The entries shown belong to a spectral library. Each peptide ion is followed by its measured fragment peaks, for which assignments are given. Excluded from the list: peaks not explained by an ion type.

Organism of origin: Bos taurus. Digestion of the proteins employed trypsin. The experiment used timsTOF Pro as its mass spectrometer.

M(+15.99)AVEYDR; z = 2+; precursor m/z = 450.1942
254.144 / 163 = b3-CH4SO
318.146 / 101 = b3
453.201 / 739 = y3
564.231 / 137 = y4-H2O
582.244 / 999 = y4
592.226 / 183 = b5-H2O
681.331 / 108 = y5
752.347 / 576 = y6
Assignment confidence: 95%

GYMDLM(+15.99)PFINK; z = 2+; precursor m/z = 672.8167
324.134 / 64 = a3
360.155 / 51 = int MDL
376.151 / 50 = int DLM(+15.99)
392.158 / 58 = int M(+15.99)PF
439.745 / 49 = y7(2+)
467.156 / 67 = b4
554.271 / 60 = y9-NH3(2+)
580.237 / 80 = b5
601.333 / 84 = y5-NH3
618.359 / 999 = y5
644.296 / 51 = y10(2+)
701.393 / 135 = y6-CH4SO
765.389 / 380 = y6
814.479 / 107 = y7-CH4SO
878.470 / 60 = y7
929.498 / 212 = y8-CH4SO
976.478 / 49 = y8-NH3
993.501 / 206 = y8
1124.544 / 275 = y9
Assignment confidence: 99%

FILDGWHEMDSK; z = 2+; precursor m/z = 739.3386
233.164 / 82 = a2
261.155 / 65 = b2
349.172 / 57 = y3
373.661 / 44 = y6(2+)
374.247 / 39 = b3
480.210 / 89 = y4
513.172 / 47 = int HEMD
544.201 / 49 = y9-NH3(2+)
546.282 / 63 = b5
609.265 / 298 = y5
665.799 / 159 = y11(2+)
746.307 / 273 = y6
869.424 / 42 = b7
989.408 / 187 = y8
1104.430 / 603 = y9
1217.542 / 40 = y10
1477.670 / 999 = prec
Assignment confidence: 99%

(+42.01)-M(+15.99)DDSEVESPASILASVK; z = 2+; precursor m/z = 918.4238
402.090 / 193 = b3-H2O
404.245 / 89 = y4
420.114 / 179 = b3
443.137 / 103 = b4-CH4SO
489.126 / 356 = b4-H2O
507.131 / 245 = b4
517.340 / 210 = y5
618.171 / 540 = b5-H2O
636.178 / 367 = b5
717.231 / 295 = b6-H2O
717.440 / 161 = y7
735.243 / 540 = b6
823.923 / 126 = y16(2+)
864.281 / 109 = b7
885.529 / 732 = y9
972.564 / 999 = y10
1101.609 / 594 = y11
1200.679 / 266 = y12
Assignment confidence: 99%